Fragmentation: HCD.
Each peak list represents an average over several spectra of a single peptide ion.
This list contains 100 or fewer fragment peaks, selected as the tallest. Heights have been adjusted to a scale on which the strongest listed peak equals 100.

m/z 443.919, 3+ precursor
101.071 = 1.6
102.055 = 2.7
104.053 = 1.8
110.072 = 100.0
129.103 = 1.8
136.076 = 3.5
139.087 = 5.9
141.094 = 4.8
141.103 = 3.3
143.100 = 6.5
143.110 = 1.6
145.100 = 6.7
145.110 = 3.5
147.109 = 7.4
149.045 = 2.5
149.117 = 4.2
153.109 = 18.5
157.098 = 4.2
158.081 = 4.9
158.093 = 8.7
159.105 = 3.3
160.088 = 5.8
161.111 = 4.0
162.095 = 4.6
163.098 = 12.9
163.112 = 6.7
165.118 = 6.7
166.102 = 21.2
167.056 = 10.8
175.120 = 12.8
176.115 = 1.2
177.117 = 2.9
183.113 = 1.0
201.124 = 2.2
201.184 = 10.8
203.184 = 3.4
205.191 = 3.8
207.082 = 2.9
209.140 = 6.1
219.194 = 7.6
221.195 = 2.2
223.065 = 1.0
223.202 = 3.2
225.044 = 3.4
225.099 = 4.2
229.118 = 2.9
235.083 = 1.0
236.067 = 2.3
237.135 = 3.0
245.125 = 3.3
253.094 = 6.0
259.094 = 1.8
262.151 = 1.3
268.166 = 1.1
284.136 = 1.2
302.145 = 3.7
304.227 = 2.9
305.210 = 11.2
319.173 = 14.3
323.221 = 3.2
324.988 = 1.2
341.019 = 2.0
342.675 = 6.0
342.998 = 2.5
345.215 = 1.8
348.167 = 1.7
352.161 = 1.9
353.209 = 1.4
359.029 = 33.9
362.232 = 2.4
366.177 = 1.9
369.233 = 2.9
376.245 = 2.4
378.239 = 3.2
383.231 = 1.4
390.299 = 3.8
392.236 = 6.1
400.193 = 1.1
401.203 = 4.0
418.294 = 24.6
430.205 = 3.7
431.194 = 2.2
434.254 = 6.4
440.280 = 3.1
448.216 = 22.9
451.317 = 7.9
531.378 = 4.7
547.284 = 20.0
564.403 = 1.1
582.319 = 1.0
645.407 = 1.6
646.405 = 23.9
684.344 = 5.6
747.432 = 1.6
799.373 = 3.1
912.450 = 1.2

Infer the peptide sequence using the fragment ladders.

Precursor neutral mass is 1328.735 Da (m/z 443.919, charge state 3+).

Starting from water plus a proton (19.018), the y series reads from the C-terminus:
y1 175.120: +156.102 = R
y2 262.151: +87.031 = S
y3 319.173: +57.022 = G
y4 448.216: +129.043 = E
y5 547.284: +99.068 = V
y6 684.344: +137.060 = H
y7 799.373: +115.029 = D
y8 912.450: +113.077 = L/I
Remaining mass between the last y ion and MH+: 417.29 = L/I with the terminal +304.21

b-ion ladder, read starting at the N-terminus, from a single proton (1.007):
b1 418.294: +417.287 = L/I with the terminal +304.21
b2 531.378: +113.084 = L/I
b3 646.405: +115.027 = D

For the matched peptide, [iTRAQ8plex]-ILDHVEGSR, the calculated mass is 1328.736 Da. The mass differences alone cannot distinguish L from I.

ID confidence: 0.99
Interpreted peaks: imm E at 102.055, imm H at 110.072, y1-NH3 at 158.093, y3++ at 160.088, y1 at 175.120, int LD-CO at 201.124, int HV-CO at 209.140, int DH-CO at 225.099, int LD at 229.118, int HV at 237.135, y2-NH3 at 245.125, int DH at 253.094, y2 at 262.151, y3-NH3 at 302.145, cleaved tag at 305.210, y3 at 319.173, y6++ at 342.675, int DHV at 352.161, int LDH at 366.177, b4-H2O++ at 383.231, a1 at 390.299, b4++ at 392.236, y7++ at 400.193, b1 at 418.294, y4-H2O at 430.205, y4-NH3 at 431.194, y4 at 448.216, b2 at 531.378, y5 at 547.284, b3 at 646.405, y6 at 684.344, y7 at 799.373, y8 at 912.450